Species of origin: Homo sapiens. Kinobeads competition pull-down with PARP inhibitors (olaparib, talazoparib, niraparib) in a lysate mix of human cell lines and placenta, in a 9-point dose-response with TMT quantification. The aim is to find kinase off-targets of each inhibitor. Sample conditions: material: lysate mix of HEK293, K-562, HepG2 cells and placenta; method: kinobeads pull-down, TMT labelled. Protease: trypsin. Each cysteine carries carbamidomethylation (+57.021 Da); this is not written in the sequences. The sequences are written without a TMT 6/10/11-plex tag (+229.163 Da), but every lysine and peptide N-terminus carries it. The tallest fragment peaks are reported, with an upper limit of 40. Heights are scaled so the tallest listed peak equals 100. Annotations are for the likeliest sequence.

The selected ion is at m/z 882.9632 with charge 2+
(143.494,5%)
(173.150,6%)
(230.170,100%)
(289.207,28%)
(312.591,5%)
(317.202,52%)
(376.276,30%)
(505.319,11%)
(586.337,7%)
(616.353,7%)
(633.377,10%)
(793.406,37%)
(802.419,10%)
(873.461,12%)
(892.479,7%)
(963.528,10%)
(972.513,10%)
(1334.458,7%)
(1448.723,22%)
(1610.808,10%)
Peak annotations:
- 230.170: intact tag
- 317.202: b1
- 793.406: y4
- 376.276: y1
- 289.207: a1
- 1448.723: y11
- 873.461: b7
- 505.319: y2
- 963.528: y6
- 802.419: b6
- 972.513: b8
- 633.377: y3
- 616.353: y3-NH3
- 892.479: y5
- 586.337: b4
Shortlist:
* SPATSEAVCQEK, high, 99%
Modifications: only the fixed ones
Chemical formula: C68[13C]8H127N17[15N]2O26S
Precursor mass error: -0.6 ppm
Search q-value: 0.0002
Protein match: TRAF family member-associated NF-kappa-B activator (TANK, Q92844)